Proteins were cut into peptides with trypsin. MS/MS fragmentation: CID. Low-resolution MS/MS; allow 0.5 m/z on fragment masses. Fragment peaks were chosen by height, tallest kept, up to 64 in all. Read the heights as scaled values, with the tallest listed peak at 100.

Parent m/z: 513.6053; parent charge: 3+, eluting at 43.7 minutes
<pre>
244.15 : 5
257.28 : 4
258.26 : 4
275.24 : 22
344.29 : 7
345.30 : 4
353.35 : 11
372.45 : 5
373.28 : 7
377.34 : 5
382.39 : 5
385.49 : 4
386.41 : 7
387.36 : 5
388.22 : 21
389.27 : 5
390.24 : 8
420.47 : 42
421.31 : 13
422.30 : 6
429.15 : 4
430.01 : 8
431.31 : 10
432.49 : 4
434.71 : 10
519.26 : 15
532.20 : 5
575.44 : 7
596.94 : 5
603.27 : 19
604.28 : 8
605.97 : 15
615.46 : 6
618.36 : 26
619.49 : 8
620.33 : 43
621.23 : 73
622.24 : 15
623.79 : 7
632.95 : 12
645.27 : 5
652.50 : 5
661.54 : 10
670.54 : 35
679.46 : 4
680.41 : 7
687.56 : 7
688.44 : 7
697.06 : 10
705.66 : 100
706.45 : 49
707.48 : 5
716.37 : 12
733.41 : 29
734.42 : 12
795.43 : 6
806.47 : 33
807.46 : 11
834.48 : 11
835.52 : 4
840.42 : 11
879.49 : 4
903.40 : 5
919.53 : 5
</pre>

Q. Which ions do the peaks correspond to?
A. 705.66 [y13 2+]; 620.33 [b6]; 670.54 [y12 2+]; 806.47 [y7]; 733.41 [b7]; 618.36 [y5]; 275.24 [y2]; 603.27 [b6-NH3]; 605.97 [y11 2+]; 519.26 [y4]; 716.37 [b7-NH3]; 734.42 [b7 iso1]; 632.95 [b12 2+]; 807.46 [y7 iso1]; 353.35 [y6 2+]; 834.48 [b8]; 697.06 [b13 2+ or y13-H2O 2+]; 661.54 [y12-H2O 2+]; 604.28 [b6-NH3 iso1]; 390.24 [y3]; 619.49 [y5 iso1]; 373.28 [y3-NH3]; 575.44 [b11 2+]; 919.53 [y8]; 258.26 [y2-NH3]; 835.52 [b8 iso1]

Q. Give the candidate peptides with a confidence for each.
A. KAEGAYLTSVEDKK (confident)

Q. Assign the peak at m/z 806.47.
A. m/z 806.47, ion y7, the last 7 residues (TSVEDKK), charge 1+.

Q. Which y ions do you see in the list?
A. y2, y3, y4, y5, y6, y7, y8, y11, y12 and y13.

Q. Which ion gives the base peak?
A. m/z 705.66 is due to y13 2+, that is, the last 13 residues (AEGAYLTSVEDKK), charge 2+.

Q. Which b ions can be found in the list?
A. b6, b7, b8, b11 and b12.